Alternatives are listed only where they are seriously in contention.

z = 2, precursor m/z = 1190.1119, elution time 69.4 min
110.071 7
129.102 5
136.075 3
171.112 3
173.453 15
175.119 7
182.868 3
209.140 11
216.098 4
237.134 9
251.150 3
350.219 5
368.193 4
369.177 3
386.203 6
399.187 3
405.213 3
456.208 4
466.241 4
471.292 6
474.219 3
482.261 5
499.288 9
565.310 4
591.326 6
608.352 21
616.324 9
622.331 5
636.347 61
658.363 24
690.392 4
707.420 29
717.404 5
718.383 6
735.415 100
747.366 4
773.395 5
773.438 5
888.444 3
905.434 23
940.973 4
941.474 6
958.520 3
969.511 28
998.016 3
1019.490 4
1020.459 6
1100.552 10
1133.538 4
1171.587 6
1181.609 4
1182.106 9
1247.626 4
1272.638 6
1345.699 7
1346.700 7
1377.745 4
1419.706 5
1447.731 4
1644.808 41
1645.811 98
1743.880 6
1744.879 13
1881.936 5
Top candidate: GITNLHVPSDVIIDASMPAC[+57.0215]IR
Confidence: 99%
Modifications: carbamidomethylation on C20 | Formula: C102H171N29O32S2 | Calculated mass: 2378.2086 Da | Share of listed intensity explained: 61%
Peak identities:
m/z 110.071: immonium H
m/z 171.112: b2
m/z 175.119: y1
m/z 209.140: internal-HV-CO
m/z 216.098: internal-TN
m/z 237.134: internal-HV
m/z 251.150: internal-LH
m/z 350.219: internal-LHV
m/z 368.193: b4-H2O
m/z 369.177: b4-NH3
m/z 386.203: b4
m/z 399.187: internal-VPSD
m/z 466.241: internal-TNLH
m/z 471.292: a5
m/z 482.261: b5-NH3
m/z 499.288: b5
m/z 608.352: a6
m/z 616.324: y5
m/z 636.347: b6
m/z 707.420: a7
m/z 717.404: b7-H2O
m/z 718.383: b7-NH3
m/z 735.415: b7
m/z 747.366: y6
m/z 905.434: y8
m/z 940.973: y17 2+
m/z 941.474: y17 2+ M+1
m/z 1020.459: y9
m/z 1133.538: y10
m/z 1181.609: prec-NH3 2+
m/z 1182.106: prec-NH3 2+ M+1
m/z 1345.699: y12
m/z 1346.700: y12 M+1
m/z 1644.808: y15
m/z 1743.880: y16

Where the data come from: The study covers Sulfurospirillum multivorans and Sulfurospirillum cavolei NBRC 109482. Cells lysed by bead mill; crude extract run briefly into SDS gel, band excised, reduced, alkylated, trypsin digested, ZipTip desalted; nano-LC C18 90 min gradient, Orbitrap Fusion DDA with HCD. Sample conditions: material: cells; extract: crude extract, short SDS gel cleanup. The proteins underwent trypsin digestion. Mass spectrometer: Orbitrap Fusion. Fragmentation method: HCD.